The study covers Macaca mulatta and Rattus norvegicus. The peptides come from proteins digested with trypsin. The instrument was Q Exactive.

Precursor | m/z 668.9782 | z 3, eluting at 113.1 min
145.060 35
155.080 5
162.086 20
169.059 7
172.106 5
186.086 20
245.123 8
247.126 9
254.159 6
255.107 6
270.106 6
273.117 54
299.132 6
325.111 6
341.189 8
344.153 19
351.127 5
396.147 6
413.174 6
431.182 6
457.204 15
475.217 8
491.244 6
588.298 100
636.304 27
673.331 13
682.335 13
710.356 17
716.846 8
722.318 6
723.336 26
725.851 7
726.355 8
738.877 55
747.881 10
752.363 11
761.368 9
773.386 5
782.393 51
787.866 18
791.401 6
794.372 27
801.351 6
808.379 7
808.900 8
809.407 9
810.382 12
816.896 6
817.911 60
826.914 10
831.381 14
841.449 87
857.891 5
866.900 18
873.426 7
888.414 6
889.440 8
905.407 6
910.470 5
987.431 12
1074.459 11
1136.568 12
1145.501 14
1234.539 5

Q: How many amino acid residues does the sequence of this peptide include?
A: 18 residues long.

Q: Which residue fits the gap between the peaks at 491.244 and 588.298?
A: Observed 97.054, residue mass 97.053, matched to proline (P).

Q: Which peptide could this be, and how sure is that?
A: SGQASPSRPES[Phospho]PRPPFDL (98%)

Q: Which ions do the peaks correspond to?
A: b2 145.060, internal GQ 186.086, a3 245.123, y2 247.126, internal RP 254.159, b3-H2O 255.107, b3 273.117, internal PSR 341.189, b4 344.153, b5-H2O 413.174, b5 431.182, internal PPFD 457.204, y4 491.244, y5 588.298, internal PRPPFD 710.356, y13-H3PO4++ 738.877, y14-H3PO4++ 782.393, y13++ 787.866, y15-H3PO4++ 817.911, y14++ 831.381, y7 841.449, y15-H2O++ 857.891, y15++ 866.900, b17-H3PO4++ 888.414, y8-H3PO4 910.470, y10-H3PO4 1136.568, y10 1234.539

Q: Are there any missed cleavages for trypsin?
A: No.

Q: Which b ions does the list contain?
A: b2, b3, b4 and b5.

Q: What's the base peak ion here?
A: Ion y5 is the peak at m/z 588.298: the last 5 residues (PPFDL), charge 1+.